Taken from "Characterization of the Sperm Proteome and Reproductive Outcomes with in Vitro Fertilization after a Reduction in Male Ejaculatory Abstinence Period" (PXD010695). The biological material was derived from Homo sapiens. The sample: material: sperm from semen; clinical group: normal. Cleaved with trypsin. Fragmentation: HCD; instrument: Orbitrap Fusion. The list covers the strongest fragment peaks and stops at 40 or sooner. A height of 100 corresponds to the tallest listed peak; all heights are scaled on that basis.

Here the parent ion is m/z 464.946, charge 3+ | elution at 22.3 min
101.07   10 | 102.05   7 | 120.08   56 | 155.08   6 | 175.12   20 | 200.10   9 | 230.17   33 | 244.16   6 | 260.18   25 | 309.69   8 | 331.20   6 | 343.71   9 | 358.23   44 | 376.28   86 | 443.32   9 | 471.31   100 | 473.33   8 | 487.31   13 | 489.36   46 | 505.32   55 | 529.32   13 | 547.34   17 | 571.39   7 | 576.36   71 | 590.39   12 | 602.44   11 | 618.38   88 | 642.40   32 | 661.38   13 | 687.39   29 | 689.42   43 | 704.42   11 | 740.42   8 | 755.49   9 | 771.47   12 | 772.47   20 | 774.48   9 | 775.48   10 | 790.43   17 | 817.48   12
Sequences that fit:
1) (+229.16)-QLFAQAEK(+229.16) (confident, 99%)
Matched intensity: 70%; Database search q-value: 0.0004; From protein: Leucine zipper transcription factor-like protein 1 (LZTFL1, Q9NQ48); Precursor neutral mass: 1391.816 Da; Residues the ladder does not order: none
Fragment assignments: 471.31 -> b(2), 618.38 -> b(3), 376.28 -> y(1), 576.36 -> y(3), 120.08 -> immonium F, 505.32 -> y(2), 358.23 -> b(1), 689.42 -> b(4), 230.17 -> whole tag, 687.39 -> y(4)-NH3, 487.31 -> y(2)-H2O, 817.48 -> b(5), 590.39 -> a(3), 704.42 -> y(4), 101.07 -> immonium Q, 200.10 -> internal AQ, 343.71 -> y(4)-H2O^2+, 443.32 -> a(2), 102.05 -> immonium E, 244.16 -> y(2)-H2O^2+